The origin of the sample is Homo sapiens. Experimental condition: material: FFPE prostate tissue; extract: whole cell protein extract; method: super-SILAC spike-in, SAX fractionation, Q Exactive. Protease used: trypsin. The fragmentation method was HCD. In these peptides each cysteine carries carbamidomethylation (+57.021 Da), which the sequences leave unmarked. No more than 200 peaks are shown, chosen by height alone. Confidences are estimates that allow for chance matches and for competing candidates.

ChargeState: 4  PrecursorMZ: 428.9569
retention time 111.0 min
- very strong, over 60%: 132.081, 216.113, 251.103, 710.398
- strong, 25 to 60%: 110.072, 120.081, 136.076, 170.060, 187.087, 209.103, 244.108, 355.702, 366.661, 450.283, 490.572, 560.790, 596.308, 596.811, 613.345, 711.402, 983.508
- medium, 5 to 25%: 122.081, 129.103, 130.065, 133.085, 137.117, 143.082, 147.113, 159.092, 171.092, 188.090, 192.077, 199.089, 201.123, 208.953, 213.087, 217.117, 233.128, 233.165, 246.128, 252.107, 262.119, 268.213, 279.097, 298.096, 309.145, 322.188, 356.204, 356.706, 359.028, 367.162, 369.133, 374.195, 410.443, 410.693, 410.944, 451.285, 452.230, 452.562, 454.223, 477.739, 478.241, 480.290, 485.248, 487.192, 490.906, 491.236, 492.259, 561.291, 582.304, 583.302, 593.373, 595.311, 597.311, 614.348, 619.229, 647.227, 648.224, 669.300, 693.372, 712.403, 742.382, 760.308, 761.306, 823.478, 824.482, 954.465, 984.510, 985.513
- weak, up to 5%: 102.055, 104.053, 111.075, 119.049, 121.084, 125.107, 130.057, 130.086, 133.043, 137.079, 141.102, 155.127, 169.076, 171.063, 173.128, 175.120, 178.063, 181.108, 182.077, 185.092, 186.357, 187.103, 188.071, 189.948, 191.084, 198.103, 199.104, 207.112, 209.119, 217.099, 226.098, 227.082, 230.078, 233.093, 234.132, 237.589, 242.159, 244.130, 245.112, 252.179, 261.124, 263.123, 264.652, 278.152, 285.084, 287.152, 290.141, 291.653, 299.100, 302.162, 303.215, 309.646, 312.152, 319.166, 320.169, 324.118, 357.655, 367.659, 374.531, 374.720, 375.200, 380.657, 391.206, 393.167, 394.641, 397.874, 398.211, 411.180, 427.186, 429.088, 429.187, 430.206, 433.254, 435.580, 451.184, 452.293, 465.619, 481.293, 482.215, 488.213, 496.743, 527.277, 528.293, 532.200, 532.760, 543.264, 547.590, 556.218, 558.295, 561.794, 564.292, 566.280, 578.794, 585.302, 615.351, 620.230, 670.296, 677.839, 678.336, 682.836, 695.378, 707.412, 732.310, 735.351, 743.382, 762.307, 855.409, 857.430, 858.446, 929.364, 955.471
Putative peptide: GWDYAHCLPYFRK
Confidence: firm, 99%
Chemical formula: C81H109N21O19S; Monoisotopic mass: 1711.7929 Da; Error: +3.2 ppm; From protein: Choline dehydrogenase, mitochondrial (CHDH, Q8NE62); Stretches of unproven order: G1-W2
Interpreted peaks:
110.072  immonium H
111.075  immonium H isotope
120.081  immonium F
121.084  immonium F isotope
129.103  y(1)-H2O
130.086  y(1)-NH3
133.043  immonium C(cam)
136.076  immonium Y
137.079  immonium Y isotope
147.113  y(1)
159.092  immonium W
181.108  int(AH-CO)
209.103  int(AH)
216.113  a(2)
217.117  a(2) isotope
226.098  b(2)-H2O
233.128  int(PY-CO)
234.132  int(PY-CO) isotope
244.108  b(2)
245.112  b(2) isotope
251.103  int(DY-CO)
252.107  int(DY-CO) isotope
261.124  int(PY)
279.097  int(DY)
298.096  int(HC)
299.100  int(HC) isotope
303.215  y(2)
355.702  y(5)^2
356.204  y(5)^2 isotope
356.706  y(5)^2 2nd isotope
369.133  int(AHC)
374.195  y(8)^3
374.531  y(8)^3 isotope
397.874  y(9)^3
398.211  y(9)^3 isotope
411.180  int(HCL)
433.254  y(3)-NH3
450.283  y(3)
451.285  y(3) isotope
452.230  y(10)^3
452.562  y(10)^3 isotope
482.215  int(AHCL)
487.192  int(DYAH)
490.572  y(11)^3
490.906  y(11)^3 isotope
491.236  y(11)^3 2nd isotope
492.259  y(7)^2
532.200  int(YAHC)
560.790  y(8)^2
561.291  y(8)^2 isotope
561.794  y(8)^2 2nd isotope
564.292  int(PYFR)
596.308  y(9)^2
596.811  y(9)^2 isotope
597.311  y(9)^2 2nd isotope
613.345  y(4)
614.348  y(4) isotope
615.351  y(4) 2nd isotope
677.839  y(10)^2
678.336  y(10)^2 isotope
693.372  y(5)-NH3
710.398  y(5)
711.402  y(5) isotope
712.403  y(5) 2nd isotope
735.351  y(11)^2
823.478  y(6)
824.482  y(6) isotope
983.508  y(7)
984.510  y(7) isotope
985.513  y(7) 2nd isotope